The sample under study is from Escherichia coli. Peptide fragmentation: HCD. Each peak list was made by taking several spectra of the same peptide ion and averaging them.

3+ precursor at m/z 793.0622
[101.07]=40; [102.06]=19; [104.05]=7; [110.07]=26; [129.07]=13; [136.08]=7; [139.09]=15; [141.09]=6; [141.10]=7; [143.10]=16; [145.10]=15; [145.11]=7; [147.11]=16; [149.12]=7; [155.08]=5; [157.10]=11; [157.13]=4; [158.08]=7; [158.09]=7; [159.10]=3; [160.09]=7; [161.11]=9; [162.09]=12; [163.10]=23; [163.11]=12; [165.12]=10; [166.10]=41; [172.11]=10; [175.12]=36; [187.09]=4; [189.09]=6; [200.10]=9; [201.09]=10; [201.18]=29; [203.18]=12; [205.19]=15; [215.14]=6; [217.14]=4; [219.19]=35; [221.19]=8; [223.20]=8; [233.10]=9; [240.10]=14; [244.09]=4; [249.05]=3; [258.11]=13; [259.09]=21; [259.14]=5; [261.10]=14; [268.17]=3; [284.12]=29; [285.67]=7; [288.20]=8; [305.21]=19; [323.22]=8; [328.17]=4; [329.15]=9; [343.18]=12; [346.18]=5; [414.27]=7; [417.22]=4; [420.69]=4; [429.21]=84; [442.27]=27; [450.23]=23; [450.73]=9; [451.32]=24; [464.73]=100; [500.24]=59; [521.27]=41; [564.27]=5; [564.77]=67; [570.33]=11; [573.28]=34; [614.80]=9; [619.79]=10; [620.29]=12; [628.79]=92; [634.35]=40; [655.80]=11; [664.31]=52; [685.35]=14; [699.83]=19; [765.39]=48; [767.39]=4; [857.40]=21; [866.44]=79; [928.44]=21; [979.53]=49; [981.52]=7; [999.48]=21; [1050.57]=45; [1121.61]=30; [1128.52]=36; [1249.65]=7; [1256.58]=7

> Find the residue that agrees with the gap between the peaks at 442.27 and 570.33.
Here the gap is 128.06, a match for glutamine (Q) with its residue mass of 128.06.

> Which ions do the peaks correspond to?
| m/z | ion |
|---|---|
| 101.07 | Q immonium |
| 102.06 | E immonium |
| 104.05 | M immonium |
| 110.07 | H immonium |
| 158.09 | y1-NH3 |
| 172.11 | int QA-CO |
| 175.12 | y1 |
| 189.09 | int ST |
| 200.10 | int QA |
| 201.09 | int AE |
| 215.14 | int LT |
| 233.10 | int TM |
| 240.10 | int EQ-H2O |
| 244.09 | int QD |
| 258.11 | int EQ |
| 259.14 | y2-NH3 |
| 285.67 | b2(2+) |
| 305.21 | whole tag |
| 329.15 | int AEQ |
| 343.18 | b3(2+) |
| 346.18 | y3-NH3 |
| 414.27 | a1 |
| 417.22 | int ALTM |
| 420.69 | b5-NH3(2+) |
| 429.21 | b5(2+) |
| 442.27 | b1 |
| 450.23 | y4 |
| 464.73 | b6(2+) |
| 500.24 | b7(2+) |
| 521.27 | y5 |
| 564.77 | b8(2+) |
| 570.33 | b2 |
| 619.79 | b9-H2O(2+) |
| 620.29 | b9-NH3(2+) |
| 628.79 | b9(2+) |
| 634.35 | y6 |
| 655.80 | b10-NH3(2+) |
| 664.31 | b10(2+) |
| 685.35 | b3 |
| 699.83 | b11(2+) |
| 765.39 | y7 |
| 857.40 | b5 |
| 866.44 | y8 |
| 928.44 | b6 |
| 979.53 | y9 |
| 999.48 | b7 |
| 1050.57 | y10 |
| 1121.61 | y11 |
| 1128.52 | b8 |
| 1249.65 | y12 |
| 1256.58 | b9 |

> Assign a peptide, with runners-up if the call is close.
[iTRAQ8plex]-HQDGDAAEQAALTMIASSTR (confidence 99%)

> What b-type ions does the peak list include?
b1, b2, b3, b5, b6, b7, b8, b9, b10 and b11.

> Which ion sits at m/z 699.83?
m/z 699.83 is due to b11(2+), that is, the first 11 residues (HQDGDAAEQAA), charge 2+.

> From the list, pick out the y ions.
y1, y4, y5, y6, y7, y8, y9, y10, y11 and y12.

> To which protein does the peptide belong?
Galactonate operon transcriptional repressor (dgoR, P31460), residues 204 to 223.